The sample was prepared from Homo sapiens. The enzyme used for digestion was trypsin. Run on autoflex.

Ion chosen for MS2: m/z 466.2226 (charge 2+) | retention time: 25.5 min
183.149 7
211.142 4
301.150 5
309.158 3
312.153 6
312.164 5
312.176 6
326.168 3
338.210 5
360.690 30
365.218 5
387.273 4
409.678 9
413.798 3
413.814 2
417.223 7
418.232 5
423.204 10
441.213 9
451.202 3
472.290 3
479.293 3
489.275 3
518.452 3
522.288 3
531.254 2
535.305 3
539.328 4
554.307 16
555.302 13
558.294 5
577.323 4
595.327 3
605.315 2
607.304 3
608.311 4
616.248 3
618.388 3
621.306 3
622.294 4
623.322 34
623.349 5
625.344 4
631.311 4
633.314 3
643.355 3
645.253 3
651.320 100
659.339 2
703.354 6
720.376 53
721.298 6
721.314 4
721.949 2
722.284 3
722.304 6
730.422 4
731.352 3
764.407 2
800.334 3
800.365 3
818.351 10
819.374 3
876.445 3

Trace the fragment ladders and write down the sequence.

Neutral mass 930.431 Da (precursor m/z 466.2226, 2+).

y series (read from the C-terminus; start 19.018, water plus a proton):
y2 312.176: +293.158 = possibly H + R
y3 441.213: +129.037 = E
y4 554.307: +113.094 = L/I
y5 721.298: +166.991 = S(+79.97)
y6 818.351: +97.053 = P
Delta mass, final y ion to intact peptide (MH+): 113.09 = L/I

Combined: LPS[Phospho]LE[293.158]. These steps give only the mass of each gap. I and L are not distinguished.

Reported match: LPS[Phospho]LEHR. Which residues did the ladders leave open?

The gap of 293.158 is HR, calculated 293.160.
Total: 930.432 Da calculated, 930.431 Da from the precursor.

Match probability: 99%
Annotated peaks: 183.15 a2; 211.14 b2; 312.16 y5-H3PO4 2+; 312.18 y2; 360.69 y6-H3PO4 2+; 409.68 y6 2+; 423.20 y3-H2O; 441.21 y3; 522.29 b5-H3PO4; 554.31 y4; 623.32 y5-H3PO4; 659.34 b6-H3PO4; 720.38 y6-H3PO4; 721.30 y5; 800.33 y6-H2O; 818.35 y6